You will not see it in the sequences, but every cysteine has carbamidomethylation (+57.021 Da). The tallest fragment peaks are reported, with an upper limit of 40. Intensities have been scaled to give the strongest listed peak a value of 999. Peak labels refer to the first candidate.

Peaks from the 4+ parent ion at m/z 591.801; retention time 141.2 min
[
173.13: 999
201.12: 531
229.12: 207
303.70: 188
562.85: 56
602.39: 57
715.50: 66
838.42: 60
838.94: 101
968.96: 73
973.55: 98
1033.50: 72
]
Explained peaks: y(5) = 602.39, y(8) = 973.55, b(2) = 201.12, a(2) = 173.13, internal VE = 229.12
Best hit: SLVEEMWQEMKEIEKDVLK
P(correct): 60%

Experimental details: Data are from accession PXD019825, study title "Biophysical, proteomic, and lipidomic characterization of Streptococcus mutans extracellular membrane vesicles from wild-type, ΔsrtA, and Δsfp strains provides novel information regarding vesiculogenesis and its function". Taxonomy: Streptococcus mutans serotype C. Sample details: material: cytoplasmic membrane; medium: Terleckyj defined medium; genotype: srtA deletion. Proteolytic enzyme: trypsin. Acquired on Q Exactive HF.